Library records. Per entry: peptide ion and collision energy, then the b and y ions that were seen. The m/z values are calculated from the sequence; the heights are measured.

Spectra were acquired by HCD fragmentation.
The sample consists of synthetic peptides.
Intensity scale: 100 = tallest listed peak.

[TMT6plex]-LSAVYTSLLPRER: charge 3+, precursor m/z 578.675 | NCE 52
175.119 42 y1
279.161 7 y4^2
304.162 10 y2
335.703 2 y5^2
343.254 33 b1
430.286 70 b2
435.761 1 y7^2
501.323 100 b3
557.315 6 y4
600.392 47 b4
670.399 2 y5
763.455 8 b5
864.503 2 b6

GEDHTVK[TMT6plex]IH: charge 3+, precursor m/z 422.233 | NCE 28
156.077 100 y1
187.071 7 b2
269.161 7 y2
313.713 5 y3^2
363.247 4 y4^2
413.771 12 y5^2
439.157 5 b4
482.301 11 y6^2
498.769 44 b7^2
539.814 18 y7^2
555.311 38 b8^2
626.419 4 y3
725.487 4 y4
826.535 3 y5

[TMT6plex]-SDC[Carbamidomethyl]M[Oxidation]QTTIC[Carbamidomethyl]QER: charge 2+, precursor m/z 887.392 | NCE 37
175.119 59 y1
304.162 8 y2
317.202 21 b1
432.229 100 b2
592.260 45 b3
705.335 15 y5
739.295 5 b4
806.383 22 y6
867.354 6 b5
907.430 20 y7
968.401 3 b6
1035.489 20 y8
1069.449 8 b7
1182.533 6 b8
1342.564 5 b9
1470.622 2 b10
1599.665 3 b11

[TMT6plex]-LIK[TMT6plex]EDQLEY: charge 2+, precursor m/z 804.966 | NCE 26
343.254 9 b1
456.338 6 b2
471.823 8 b4^2
529.337 100 b5^2
552.266 2 y4
593.366 30 b6^2
649.908 46 b7^2
714.429 98 b8^2
813.596 2 b3
1057.666 5 b5
1153.594 5 y7
1185.724 3 b6
1266.678 6 y8
1298.808 1 b7

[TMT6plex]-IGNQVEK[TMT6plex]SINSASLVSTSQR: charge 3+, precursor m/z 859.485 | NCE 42
175.119 100 y1
303.178 17 y2
343.254 65 b1
390.210 22 y3
400.276 33 b2
491.257 19 y4
514.319 45 b3
578.289 32 y5
614.377 72 b7^2
642.377 65 b4
657.893 33 b8^2
677.358 19 y6
714.435 64 b9^2
741.446 30 b5
771.456 29 b10^2
790.442 13 y7
814.972 20 b11^2
850.491 20 b12^2
853.984 7 y14^2
870.488 33 b6
877.474 16 y8
894.007 30 b13^2
918.505 6 y15^2
948.511 12 y9
950.549 7 b14^2
1035.543 20 y10
1149.586 23 y11
1349.702 19 y13

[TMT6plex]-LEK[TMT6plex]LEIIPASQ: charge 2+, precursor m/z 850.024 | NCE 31
147.076 4 y1
234.108 15 y2
305.146 2 y3
343.254 2 b1
402.198 45 y4
472.297 2 b2
515.282 5 y5
536.344 39 b5^2
592.886 67 b6^2
649.428 100 b7^2
697.955 5 b8^2
733.473 16 b9^2
776.989 9 b10^2
829.555 2 b3
942.639 3 b4
1071.681 11 b5
1184.766 20 b6
1297.849 28 b7
1465.939 1 b9

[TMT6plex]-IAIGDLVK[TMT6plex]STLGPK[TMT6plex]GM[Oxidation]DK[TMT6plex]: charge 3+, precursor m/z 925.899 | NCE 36
343.254 55 b1
376.276 100 y1
414.291 55 b2
491.303 8 y2
527.375 29 b3
575.339 5 y6^2
584.397 5 b4
603.849 5 y7^2
634.921 19 b8^2
678.437 12 b9^2
695.360 4 y4
699.424 49 b5
728.961 17 b10^2
785.503 19 b11^2
812.508 17 b6
814.013 10 b12^2
911.576 16 b7
1039.137 5 y13^2
1041.169 5 b14^2
1206.692 3 y7
1217.221 3 y17^2

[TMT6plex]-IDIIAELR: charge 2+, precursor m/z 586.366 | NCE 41
175.119 76 y1
288.203 100 y2
343.254 17 b1
415.243 3 y7^2
417.246 6 y3
458.281 98 b2
488.283 8 y4
571.365 71 b3
601.367 9 y5
684.449 48 b4
714.451 44 y6
755.486 39 b5
829.478 19 y7
884.529 26 b6

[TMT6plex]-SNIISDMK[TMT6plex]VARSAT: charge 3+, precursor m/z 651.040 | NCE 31
546.823 100 y8^2
859.472 33 b6

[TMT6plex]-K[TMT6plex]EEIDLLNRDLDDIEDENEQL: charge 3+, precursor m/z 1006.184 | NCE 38
132.102 19 y1
260.160 14 y2
294.218 7 b1^2
358.739 10 b2^2
423.260 32 b3^2
479.802 8 b4^2
537.316 100 b5^2
587.428 25 b1
593.858 26 b6^2
650.400 17 b7^2
707.421 10 b8^2
716.471 12 b2
785.472 10 b9^2
842.985 33 b10^2
845.513 19 b3
899.527 7 b11^2
957.041 46 b12^2
1014.554 100 b13^2
1071.096 12 b14^2
1073.624 45 b5
1135.618 20 b15^2
1193.131 38 b16^2
1257.652 10 b17^2
1314.674 6 b18^2

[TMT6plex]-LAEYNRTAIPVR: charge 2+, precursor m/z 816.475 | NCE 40
175.119 100 y1
274.187 3 y2
343.254 46 b1
371.240 35 y3
414.291 23 b2
463.780 1 y8^2
484.324 6 y4
488.774 7 b6^2
539.298 5 b7^2
543.334 31 b3
545.312 10 y9^2
555.361 10 y5
574.817 16 b8^2
609.833 2 y10^2
631.359 13 b9^2
645.352 4 y11^2
656.409 15 y6
679.885 9 b10^2
706.397 14 b4
729.419 7 b11^2
820.440 15 b5
926.553 2 y8
976.541 4 b6
1077.589 6 b7
1089.616 5 y9
1148.626 10 b8
1218.659 2 y10
1261.710 10 b9
1289.696 5 y11
1358.763 2 b10